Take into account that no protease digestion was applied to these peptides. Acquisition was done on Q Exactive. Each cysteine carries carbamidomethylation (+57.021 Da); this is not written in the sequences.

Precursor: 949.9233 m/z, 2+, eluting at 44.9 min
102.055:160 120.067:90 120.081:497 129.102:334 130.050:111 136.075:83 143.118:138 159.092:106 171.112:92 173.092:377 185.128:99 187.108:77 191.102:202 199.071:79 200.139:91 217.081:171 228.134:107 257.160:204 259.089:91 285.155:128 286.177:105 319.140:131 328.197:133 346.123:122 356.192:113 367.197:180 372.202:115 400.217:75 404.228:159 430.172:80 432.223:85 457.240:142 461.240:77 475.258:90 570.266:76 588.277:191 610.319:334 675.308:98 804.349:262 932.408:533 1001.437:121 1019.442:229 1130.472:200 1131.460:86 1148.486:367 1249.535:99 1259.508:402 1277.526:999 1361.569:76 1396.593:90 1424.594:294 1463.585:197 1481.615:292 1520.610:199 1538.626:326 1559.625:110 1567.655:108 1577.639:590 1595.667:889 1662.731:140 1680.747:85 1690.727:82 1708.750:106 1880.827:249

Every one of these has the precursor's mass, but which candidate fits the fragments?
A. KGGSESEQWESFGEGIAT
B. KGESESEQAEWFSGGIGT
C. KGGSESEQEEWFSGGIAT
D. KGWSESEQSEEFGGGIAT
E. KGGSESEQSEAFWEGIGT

(D)
b and y ions that find a matching peak: 6 for A, 1 for B, 8 for C, 15 for D and 3 for E.

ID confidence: 99%
Fragment annotation: y1-18 at 102.06 | y1 at 120.07 | imm(F) at 120.08 | internal GI-28 at 143.12 | imm(W) at 159.09 | internal GI at 171.11 | y2-18 at 173.09 | internal IA at 185.13 | y2 at 191.10 | internal SE-18 at 199.07 | internal SE at 217.08 | internal GGI at 228.13 | internal GGGI at 285.16 | y3-18 at 286.18 | internal FGGG at 319.14 | internal ESE at 346.12 | b3 at 372.20 | y5-18 at 400.22 | y6-18 at 457.24 | b5-18 at 570.27 | b5 at 588.28 | b6 at 675.31 | b7 at 804.35 | b8 at 932.41 | b9-18 at 1001.44 | b9 at 1019.44 | b10-18 at 1130.47 | b10-17 at 1131.46 | b10 at 1148.49 | a11 at 1249.54 | b11-18 at 1259.51 | b11 at 1277.53 | a12 at 1396.59 | b12 at 1424.59 | b13 at 1481.62 | b14-18 at 1520.61 | b14 at 1538.63 | a15 at 1567.66 | b15-18 at 1577.64 | b15 at 1595.67 | a16 at 1680.75 | b16-18 at 1690.73 | b16 at 1708.75